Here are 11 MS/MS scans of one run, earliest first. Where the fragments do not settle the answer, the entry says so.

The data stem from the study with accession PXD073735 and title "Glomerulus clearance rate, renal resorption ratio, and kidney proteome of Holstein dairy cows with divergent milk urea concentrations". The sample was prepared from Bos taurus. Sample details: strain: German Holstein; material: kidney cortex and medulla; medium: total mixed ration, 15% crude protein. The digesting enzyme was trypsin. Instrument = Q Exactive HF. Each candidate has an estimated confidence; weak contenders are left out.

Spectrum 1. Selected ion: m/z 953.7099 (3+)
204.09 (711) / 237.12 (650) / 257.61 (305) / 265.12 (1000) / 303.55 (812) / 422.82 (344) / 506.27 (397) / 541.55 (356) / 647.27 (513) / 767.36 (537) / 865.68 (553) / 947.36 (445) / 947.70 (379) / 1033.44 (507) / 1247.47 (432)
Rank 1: TYVC(pam)DHEIDC(pam)EDGSDEHSC(pam)PAYR at M+2 - 60%
Peak labels: 506.27 [y(4)], 767.36 [y(6)], 1033.44 [y(8)], 1247.47 [y(20)^2+], 265.12 [b(2)], 237.12 [a(2)], 947.36 [prec-NH3^3+]

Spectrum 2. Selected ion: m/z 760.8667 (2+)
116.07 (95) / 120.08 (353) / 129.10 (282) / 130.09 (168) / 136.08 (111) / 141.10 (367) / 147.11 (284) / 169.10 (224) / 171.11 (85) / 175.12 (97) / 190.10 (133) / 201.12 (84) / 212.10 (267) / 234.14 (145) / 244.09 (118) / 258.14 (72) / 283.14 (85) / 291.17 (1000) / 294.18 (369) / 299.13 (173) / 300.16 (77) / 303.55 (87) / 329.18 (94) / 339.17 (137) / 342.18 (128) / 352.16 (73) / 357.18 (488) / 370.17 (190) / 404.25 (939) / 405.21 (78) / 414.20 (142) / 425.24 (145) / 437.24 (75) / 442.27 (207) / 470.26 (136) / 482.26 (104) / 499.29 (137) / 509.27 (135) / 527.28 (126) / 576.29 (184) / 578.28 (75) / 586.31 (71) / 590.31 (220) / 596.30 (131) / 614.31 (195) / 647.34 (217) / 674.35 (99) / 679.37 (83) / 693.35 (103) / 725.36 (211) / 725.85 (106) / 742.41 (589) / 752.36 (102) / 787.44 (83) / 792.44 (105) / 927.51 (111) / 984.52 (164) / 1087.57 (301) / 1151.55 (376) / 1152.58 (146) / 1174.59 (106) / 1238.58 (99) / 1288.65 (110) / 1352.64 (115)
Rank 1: APNSPDM(ox)LEIE(me)FK - 70%; else APNSPDM(ox)LE(me)IEFK - 15%
The fragments leave the site open.
Protein match: Argininosuccinate synthase (ASS1, P14568); Location: 216-228; Taxon: Bos taurus
Peak labels, taking the likeliest candidate: 147.11 [y(1)], 294.18 [y(2)], 437.24 [y(3)], 679.37 [y(5)], 792.44 [y(6)], 1151.55 [y(9)], 576.29 [y(9)^2+], 1238.58 [y(10)], 1352.64 [y(11)], 725.36 [y(12)^2+], 169.10 [b(2)], 283.14 [b(3)], 370.17 [b(4)], 129.10 [y(1)-H2O], 130.09 [y(1)-NH3], 1087.57 [y(9)-CH4SO], 1174.59 [y(10)-CH4SO], 1288.65 [y(11)-CH4SO], 693.35 [y(12)-CH4SO^2+], 352.16 [b(4)-H2O], 141.10 [a(2)], 342.18 [a(4)], 752.36 [prec-NH3^2+], 299.13 [internal-PNS], 120.08 [imm. F]

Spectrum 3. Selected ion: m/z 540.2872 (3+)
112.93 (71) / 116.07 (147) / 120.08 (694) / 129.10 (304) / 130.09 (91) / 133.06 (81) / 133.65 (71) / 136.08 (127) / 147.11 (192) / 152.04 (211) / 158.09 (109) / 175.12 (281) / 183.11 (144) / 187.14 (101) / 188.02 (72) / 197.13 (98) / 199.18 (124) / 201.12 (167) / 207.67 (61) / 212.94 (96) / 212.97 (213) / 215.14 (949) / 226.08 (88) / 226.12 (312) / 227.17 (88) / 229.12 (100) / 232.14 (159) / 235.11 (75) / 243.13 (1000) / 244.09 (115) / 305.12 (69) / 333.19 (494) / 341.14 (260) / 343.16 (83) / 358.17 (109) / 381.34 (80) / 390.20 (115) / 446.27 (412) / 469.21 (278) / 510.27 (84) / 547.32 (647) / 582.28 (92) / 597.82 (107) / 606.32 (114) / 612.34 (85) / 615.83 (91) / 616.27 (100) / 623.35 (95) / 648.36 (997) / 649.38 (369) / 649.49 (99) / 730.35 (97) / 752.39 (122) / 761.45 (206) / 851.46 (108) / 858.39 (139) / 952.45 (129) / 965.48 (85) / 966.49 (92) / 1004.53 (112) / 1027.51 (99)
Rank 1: VE(me)FPQDQLTTLTGR - 85%
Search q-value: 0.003; Protein match: Malate dehydrogenase, mitochondrial (MDH2, Q32LG3); Location: 216-229; Taxon: Bos taurus
Peak labels: 175.12 [y(1)], 232.14 [y(2)], 333.19 [y(3)], 446.27 [y(4)], 547.32 [y(5)], 648.36 [y(6)], 761.45 [y(7)], 1004.53 [y(9)], 243.13 [b(2)], 390.20 [b(3)], 858.39 [b(7)], 158.09 [y(1)-NH3], 606.32 [y(11)-H2O^2+], 215.14 [a(2)], 226.12 [internal-PQ], 244.09 [internal-QD], 341.14 [internal-PQD], 469.21 [internal-PQDQ], 120.08 [imm. F]

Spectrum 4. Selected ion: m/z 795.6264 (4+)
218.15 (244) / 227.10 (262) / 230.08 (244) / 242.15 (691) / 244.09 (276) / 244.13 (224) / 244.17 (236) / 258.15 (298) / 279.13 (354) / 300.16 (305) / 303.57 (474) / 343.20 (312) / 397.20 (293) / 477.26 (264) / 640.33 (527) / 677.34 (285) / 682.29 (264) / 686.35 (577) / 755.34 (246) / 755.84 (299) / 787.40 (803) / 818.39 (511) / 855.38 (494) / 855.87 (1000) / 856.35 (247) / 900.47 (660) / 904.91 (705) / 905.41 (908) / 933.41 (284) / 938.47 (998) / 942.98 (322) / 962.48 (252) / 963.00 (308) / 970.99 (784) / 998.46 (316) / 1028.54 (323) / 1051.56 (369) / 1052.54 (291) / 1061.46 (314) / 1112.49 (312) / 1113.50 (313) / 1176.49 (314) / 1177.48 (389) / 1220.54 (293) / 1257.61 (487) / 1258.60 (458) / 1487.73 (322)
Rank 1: KDPEGLFLQDNIVAEFSVDEN(deam)GHM(ox)SATAK - 90%
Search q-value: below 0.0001; Protein match: Retinol-binding protein 4 (RBP4, P18902); Location: 30-58; Taxon: Bos taurus
Peak labels: 218.15 [y(2)], 477.26 [y(5)], 818.39 [y(8)], 933.41 [y(9)], 1177.48 [y(11)], 682.29 [y(13)^2+], 755.84 [y(14)^2+], 855.87 [y(16)^2+], 905.41 [y(17)^2+], 244.13 [b(2)], 640.33 [b(6)], 787.40 [b(7)], 900.47 [b(8)], 1028.54 [b(9)], 1257.61 [b(11)], 998.46 [y(10)-CH4SO], 227.10 [b(2)-NH3], 677.34 [b(12)-NH3^2+], 300.16 [internal-EGL]

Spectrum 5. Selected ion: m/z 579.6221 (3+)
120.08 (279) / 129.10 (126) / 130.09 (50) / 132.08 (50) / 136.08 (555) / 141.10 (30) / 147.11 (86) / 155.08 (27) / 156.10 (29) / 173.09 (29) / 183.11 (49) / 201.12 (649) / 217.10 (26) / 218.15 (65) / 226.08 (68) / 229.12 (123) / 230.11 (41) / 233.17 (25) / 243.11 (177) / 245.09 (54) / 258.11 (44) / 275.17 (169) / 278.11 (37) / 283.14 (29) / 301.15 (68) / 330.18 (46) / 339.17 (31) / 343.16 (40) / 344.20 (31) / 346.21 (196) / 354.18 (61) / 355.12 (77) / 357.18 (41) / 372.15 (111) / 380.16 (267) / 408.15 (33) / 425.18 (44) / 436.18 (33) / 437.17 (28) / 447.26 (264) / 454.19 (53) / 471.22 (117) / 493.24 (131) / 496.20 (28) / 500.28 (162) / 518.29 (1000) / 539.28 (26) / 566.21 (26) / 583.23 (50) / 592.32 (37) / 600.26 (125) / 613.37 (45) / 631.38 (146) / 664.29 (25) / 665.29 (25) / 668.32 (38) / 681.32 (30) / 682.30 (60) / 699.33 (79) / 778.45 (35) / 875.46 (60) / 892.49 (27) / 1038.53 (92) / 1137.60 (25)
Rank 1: DINQEVYN(-nh3)FLATAGAK - 60%; else DINQ(-nh3)EVYNFLATAGAK - 10%
The fragments leave the site open.
Peak labels, taking the likeliest candidate: 147.11 [y(1)], 218.15 [y(2)], 275.17 [y(3)], 346.21 [y(4)], 447.26 [y(5)], 518.29 [y(6)], 631.38 [y(7)], 778.45 [y(8)], 875.46 [y(9)], 1038.53 [y(10)], 1137.60 [y(11)], 229.12 [b(2)], 343.16 [b(3)], 471.22 [b(4)], 600.26 [b(5)], 699.33 [b(6)], 129.10 [y(1)-H2O], 130.09 [y(1)-NH3], 500.28 [y(6)-H2O], 613.37 [y(7)-H2O], 454.19 [b(4)-NH3], 583.23 [b(5)-NH3], 681.32 [b(6)-H2O], 682.30 [b(6)-NH3], 201.12 [a(2)], 155.08 [internal-AT-H2O], 173.09 [internal-AT], 217.10 [internal-N(-nh3)F-CO], 230.11 [internal-TAG], 243.11 [internal-NQ], 245.09 [internal-N(-nh3)F], 258.11 [internal-QE], 301.15 [internal-ATAG], 339.17 [internal-QEV-H2O], 357.18 [internal-QEV], 120.08 [imm. F], 136.08 [imm. Y]

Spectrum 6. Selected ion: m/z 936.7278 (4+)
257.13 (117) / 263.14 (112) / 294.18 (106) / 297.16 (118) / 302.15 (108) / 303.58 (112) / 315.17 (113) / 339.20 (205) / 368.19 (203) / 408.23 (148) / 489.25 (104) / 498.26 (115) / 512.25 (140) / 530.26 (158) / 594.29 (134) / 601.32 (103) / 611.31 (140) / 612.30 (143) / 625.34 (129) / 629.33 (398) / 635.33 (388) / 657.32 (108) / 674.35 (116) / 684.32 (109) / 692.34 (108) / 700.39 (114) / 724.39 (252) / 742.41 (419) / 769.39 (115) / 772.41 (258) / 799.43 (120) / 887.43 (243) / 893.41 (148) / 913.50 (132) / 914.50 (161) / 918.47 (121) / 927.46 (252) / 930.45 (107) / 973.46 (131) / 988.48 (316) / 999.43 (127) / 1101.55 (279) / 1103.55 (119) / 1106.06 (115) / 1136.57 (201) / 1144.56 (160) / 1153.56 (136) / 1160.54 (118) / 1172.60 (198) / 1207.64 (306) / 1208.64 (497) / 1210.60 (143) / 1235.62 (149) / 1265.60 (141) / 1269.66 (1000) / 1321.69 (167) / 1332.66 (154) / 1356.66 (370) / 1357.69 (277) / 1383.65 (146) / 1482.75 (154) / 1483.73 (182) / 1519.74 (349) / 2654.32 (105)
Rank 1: NVTASGVIPQISLIM(ox)GPC(pam)AGGAVYSPALTDFTFMVK at M+1 - 85%
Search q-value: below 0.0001; Protein match: Propionyl-CoA carboxylase beta chain, mitochondrial (PCCB, Q2TBR0); Location: 183-218; Taxon: Bos taurus
Peak labels: 625.34 [y(5)], 772.41 [y(6)], 887.43 [y(7)], 988.48 [y(8)], 1101.55 [y(9)], 1172.60 [y(10)], 1269.66 [y(11)], 635.33 [y(11)^2+], 1356.66 [y(12)], 1519.74 [y(13)], 315.17 [b(3)], 530.26 [b(6)], 629.33 [b(7)], 742.41 [b(8)], 297.16 [b(3)-H2O], 368.19 [b(4)-H2O], 512.25 [b(6)-H2O], 611.31 [b(7)-H2O], 612.30 [b(7)-NH3], 724.39 [b(8)-H2O], 257.13 [internal-AGGA], 263.14 [internal-VY], 339.20 [internal-IPQ], 498.26 [internal-PALTD]

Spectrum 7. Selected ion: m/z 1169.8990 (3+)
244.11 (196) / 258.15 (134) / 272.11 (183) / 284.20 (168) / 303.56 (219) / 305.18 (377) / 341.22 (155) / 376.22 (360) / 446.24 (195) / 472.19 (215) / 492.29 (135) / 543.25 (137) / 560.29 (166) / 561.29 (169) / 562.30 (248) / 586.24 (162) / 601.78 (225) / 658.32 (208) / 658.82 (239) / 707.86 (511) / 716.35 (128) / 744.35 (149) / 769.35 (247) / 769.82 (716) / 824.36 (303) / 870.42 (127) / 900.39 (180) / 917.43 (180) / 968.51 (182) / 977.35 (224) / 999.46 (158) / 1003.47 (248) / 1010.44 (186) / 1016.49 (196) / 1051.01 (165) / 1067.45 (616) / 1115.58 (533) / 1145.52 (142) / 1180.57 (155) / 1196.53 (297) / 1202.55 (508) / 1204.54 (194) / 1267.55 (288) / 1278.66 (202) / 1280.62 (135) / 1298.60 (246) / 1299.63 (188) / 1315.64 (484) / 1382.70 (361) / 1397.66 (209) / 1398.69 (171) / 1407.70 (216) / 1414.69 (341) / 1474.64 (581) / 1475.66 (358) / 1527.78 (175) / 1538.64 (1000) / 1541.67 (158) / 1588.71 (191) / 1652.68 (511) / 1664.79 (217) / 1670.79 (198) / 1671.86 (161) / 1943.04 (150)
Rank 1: FALNNPEMVEGLVLINVNPC(pam)AEGWM(ox)DWAASK at M+2 - 95%
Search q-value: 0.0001; Protein match: Protein NDRG1 (NDRG1, Q3SYX0); Location: 149-179; Taxon: Bos taurus
Peak labels: 305.18 [y(3)], 376.22 [y(4)], 562.30 [y(5)], 824.36 [y(7)], 1010.44 [y(8)], 1067.45 [y(9)], 1267.55 [y(11)], 1538.64 [y(13)], 769.82 [y(13)^2+], 1652.68 [y(14)], 446.24 [b(4)], 560.29 [b(5)], 917.43 [b(8)], 1016.49 [b(9)], 1145.52 [b(10)], 1202.55 [b(11)], 1315.64 [b(12)], 1414.69 [b(13)], 1527.78 [b(14)], 1003.47 [y(9)-CH4SO], 1474.64 [y(13)-CH4SO], 1670.79 [y(30)-H2O^2+], 543.25 [b(5)-NH3], 769.35 [b(7)-NH3], 900.39 [b(8)-NH3], 999.46 [b(9)-NH3], 1298.60 [b(12)-NH3], 1397.66 [b(13)-NH3], 244.11 [internal-GW], 272.11 [internal-PC(pam)], 341.22 [internal-LIN], 472.19 [internal-NPEM], 561.29 [b(5) iso1]

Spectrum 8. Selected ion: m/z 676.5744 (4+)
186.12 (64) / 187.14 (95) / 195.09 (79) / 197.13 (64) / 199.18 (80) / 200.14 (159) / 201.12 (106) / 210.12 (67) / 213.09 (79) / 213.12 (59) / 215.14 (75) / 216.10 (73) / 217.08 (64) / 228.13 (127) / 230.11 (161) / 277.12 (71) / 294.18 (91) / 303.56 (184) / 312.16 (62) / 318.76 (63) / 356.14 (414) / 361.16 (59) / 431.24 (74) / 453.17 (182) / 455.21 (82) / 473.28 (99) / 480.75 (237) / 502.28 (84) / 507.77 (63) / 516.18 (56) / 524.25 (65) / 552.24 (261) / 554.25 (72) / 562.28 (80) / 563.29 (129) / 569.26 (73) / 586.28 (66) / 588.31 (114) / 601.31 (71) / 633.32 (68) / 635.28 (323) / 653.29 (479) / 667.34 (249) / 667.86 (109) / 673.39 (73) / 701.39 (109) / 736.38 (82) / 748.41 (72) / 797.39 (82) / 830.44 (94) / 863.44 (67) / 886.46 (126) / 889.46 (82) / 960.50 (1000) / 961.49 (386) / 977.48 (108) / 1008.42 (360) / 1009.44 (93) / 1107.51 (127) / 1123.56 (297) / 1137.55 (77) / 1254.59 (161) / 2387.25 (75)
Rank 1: HGEEVTPE(me)DVLSAAMYPDVFAHFK - 80%; else HGEEVTPED(me)VLSAAMYPDVFAHFK - 10%
The fragments leave the site open.
Protein match: Pyruvate carboxylase, mitochondrial (PC, Q29RK2); Location: 998-1021; Taxon: Bos taurus
Peak labels, taking the likeliest candidate: 294.18 [y(2)], 431.24 [y(3)], 502.28 [y(4)], 748.41 [y(6)], 863.44 [y(7)], 960.50 [y(8)], 480.75 [y(8)^2+], 1123.56 [y(9)], 562.28 [y(9)^2+], 1254.59 [y(10)], 977.48 [y(17)^2+], 195.09 [b(2)], 453.17 [b(4)], 552.24 [b(5)], 653.29 [b(6)], 1008.42 [b(9)], 1107.51 [b(10)], 554.25 [b(10)^2+], 635.28 [b(6)-H2O], 524.25 [a(5)], 201.12 [internal-VT], 213.09 [internal-PD], 230.11 [internal-SAA], 312.16 [internal-PDV], 356.14 [internal-PE(me)D], 361.16 [internal-SAAM]

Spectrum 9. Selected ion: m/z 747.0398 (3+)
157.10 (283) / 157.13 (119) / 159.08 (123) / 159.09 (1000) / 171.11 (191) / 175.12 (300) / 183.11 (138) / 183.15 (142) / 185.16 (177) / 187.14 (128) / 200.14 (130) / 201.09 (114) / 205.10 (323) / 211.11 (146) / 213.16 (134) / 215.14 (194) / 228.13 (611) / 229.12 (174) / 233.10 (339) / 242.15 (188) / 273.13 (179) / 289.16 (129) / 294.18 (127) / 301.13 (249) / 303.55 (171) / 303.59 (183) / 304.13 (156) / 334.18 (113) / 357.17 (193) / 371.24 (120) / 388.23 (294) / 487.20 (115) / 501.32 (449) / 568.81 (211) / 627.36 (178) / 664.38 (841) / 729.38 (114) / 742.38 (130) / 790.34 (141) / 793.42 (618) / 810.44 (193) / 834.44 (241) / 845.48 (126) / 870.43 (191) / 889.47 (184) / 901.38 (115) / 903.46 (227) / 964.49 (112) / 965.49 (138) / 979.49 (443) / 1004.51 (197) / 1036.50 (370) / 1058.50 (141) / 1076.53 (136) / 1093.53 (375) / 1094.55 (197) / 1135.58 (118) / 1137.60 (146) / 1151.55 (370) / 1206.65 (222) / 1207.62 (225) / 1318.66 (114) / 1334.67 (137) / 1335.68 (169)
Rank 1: TMAWNWIQLNWEYLVNR at M+2 - 98%
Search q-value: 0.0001; Protein match: Glutamyl aminopeptidase (ENPEP, Q32LQ0); Location: 866-882; Taxon: Bos taurus
Peak labels: 175.12 [y(1)], 289.16 [y(2)], 388.23 [y(3)], 501.32 [y(4)], 664.38 [y(5)], 793.42 [y(6)], 979.49 [y(7)], 1093.53 [y(8)], 1334.67 [y(10)], 233.10 [b(2)], 304.13 [b(3)], 790.34 [b(6)], 1076.53 [y(8)-NH3], 205.10 [a(2)], 185.16 [internal-LV-CO], 200.14 [internal-LN-CO], 213.16 [internal-LV], 228.13 [internal-LN], 242.15 [internal-IQ], 273.13 [internal-WN-CO], 301.13 [internal-WN], 159.09 [imm. W], 1335.68 [y(10) iso1]

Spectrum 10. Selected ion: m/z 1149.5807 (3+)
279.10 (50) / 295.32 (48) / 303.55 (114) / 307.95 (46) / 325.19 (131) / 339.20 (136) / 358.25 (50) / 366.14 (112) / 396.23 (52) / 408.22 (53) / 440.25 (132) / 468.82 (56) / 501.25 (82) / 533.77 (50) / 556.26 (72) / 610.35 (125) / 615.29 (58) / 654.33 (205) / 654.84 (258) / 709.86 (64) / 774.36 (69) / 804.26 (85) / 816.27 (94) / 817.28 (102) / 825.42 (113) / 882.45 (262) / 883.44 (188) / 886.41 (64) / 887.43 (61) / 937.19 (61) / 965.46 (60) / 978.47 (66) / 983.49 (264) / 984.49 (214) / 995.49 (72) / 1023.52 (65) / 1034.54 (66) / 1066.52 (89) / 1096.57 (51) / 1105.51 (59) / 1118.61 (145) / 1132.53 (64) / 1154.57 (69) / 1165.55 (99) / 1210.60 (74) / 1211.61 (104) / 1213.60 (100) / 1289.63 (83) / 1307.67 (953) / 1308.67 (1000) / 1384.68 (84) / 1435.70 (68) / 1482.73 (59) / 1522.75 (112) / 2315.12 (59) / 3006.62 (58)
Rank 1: GIPQLTPSELEAFLYDFSQPGGLTGPLNYYR at M+3 - 90%
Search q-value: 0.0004; Protein match: Epoxide hydrolase 3 (EPHX3, E1BNU8); Location: 252-282; Taxon: Bos taurus
Peak labels: 501.25 [y(3)], 615.29 [y(4)], 825.42 [y(6)], 882.45 [y(7)], 983.49 [y(8)], 1096.57 [y(9)], 1210.60 [y(11)], 1307.67 [y(12)], 654.33 [y(12)^2+], 1522.75 [y(14)], 396.23 [b(4)], 610.35 [b(6)], 709.86 [y(13)-NH3^2+], 965.46 [y(17)-H2O^2+], 325.19 [internal-PLN], 339.20 [internal-IPQ], 440.25 [internal-PQLT], 556.26 [internal-PSELE], 654.84 [y(12)^2+ iso1], 1211.61 [y(11) iso1], 1308.67 [y(12) iso1]

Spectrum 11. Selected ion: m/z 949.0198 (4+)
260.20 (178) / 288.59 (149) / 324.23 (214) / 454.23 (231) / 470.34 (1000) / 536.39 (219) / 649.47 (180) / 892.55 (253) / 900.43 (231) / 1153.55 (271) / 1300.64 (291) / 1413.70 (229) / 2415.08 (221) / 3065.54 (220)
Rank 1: DQPIILVLLDITPMMGVLDGVLMELQDC(pam)ALPLLK at M+2 - 60%
Peak labels: 260.20 [y(2)], 470.34 [y(4)], 454.23 [b(4)], 892.55 [b(8)], 324.23 [internal-PII], 649.47 [internal-PIILVL]